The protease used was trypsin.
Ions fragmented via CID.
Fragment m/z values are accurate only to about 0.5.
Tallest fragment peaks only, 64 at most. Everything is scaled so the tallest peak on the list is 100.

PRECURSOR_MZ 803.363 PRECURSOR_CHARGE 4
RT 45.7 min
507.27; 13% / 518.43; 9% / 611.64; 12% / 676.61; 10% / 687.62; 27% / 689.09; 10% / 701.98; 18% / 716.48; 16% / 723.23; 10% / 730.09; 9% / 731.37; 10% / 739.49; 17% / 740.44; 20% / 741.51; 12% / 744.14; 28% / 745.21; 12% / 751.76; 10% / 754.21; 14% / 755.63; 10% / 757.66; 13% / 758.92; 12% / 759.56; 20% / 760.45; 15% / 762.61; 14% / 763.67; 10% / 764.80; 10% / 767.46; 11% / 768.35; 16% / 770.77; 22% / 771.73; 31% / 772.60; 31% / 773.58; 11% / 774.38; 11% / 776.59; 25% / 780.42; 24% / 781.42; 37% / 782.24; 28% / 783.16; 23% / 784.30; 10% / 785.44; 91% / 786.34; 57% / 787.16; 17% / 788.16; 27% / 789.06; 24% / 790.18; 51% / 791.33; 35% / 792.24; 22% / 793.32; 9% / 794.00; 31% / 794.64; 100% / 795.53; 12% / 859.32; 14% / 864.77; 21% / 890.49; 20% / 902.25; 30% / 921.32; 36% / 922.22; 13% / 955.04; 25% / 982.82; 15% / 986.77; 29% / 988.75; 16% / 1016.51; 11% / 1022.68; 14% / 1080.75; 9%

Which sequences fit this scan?
RGEEKSEGEEEILQLDEGEGSEGSEGTTTK
Reliability: good, 90%
Runners-up: none found

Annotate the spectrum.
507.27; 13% y5 / 518.43; 9% unassigned / 611.64; 12% unassigned / 676.61; 10% unassigned / 687.62; 27% unassigned / 689.09; 10% unassigned / 701.98; 18% unassigned / 716.48; 16% unassigned / 723.23; 10% y7 / 730.09; 9% unassigned / 731.37; 10% unassigned / 739.49; 17% unassigned / 740.44; 20% unassigned / 741.51; 12% unassigned / 744.14; 28% unassigned / 745.21; 12% unassigned / 751.76; 10% unassigned / 754.21; 14% unassigned / 755.63; 10% unassigned / 757.66; 13% unassigned / 758.92; 12% unassigned / 759.56; 20% unassigned / 760.45; 15% unassigned / 762.61; 14% unassigned / 763.67; 10% unassigned / 764.80; 10% unassigned / 767.46; 11% unassigned / 768.35; 16% unassigned / 770.77; 22% unassigned / 771.73; 31% unassigned / 772.60; 31% unassigned / 773.58; 11% unassigned / 774.38; 11% unassigned / 776.59; 25% unassigned / 780.42; 24% y8 / 781.42; 37% unassigned / 782.24; 28% unassigned / 783.16; 23% unassigned / 784.30; 10% unassigned / 785.44; 91% unassigned / 786.34; 57% unassigned / 787.16; 17% unassigned / 788.16; 27% unassigned / 789.06; 24% unassigned / 790.18; 51% unassigned / 791.33; 35% unassigned / 792.24; 22% unassigned / 793.32; 9% unassigned / 794.00; 31% unassigned / 794.64; 100% unassigned / 795.53; 12% unassigned / 859.32; 14% unassigned / 864.77; 21% b15(2+) / 890.49; 20% unassigned / 902.25; 30% b25(3+) / 921.32; 36% b26(3+) / 922.22; 13% unassigned / 955.04; 25% unassigned / 982.82; 15% unassigned / 986.77; 29% b17(2+) / 988.75; 16% unassigned / 1016.51; 11% unassigned / 1022.68; 14% unassigned / 1080.75; 9% unassigned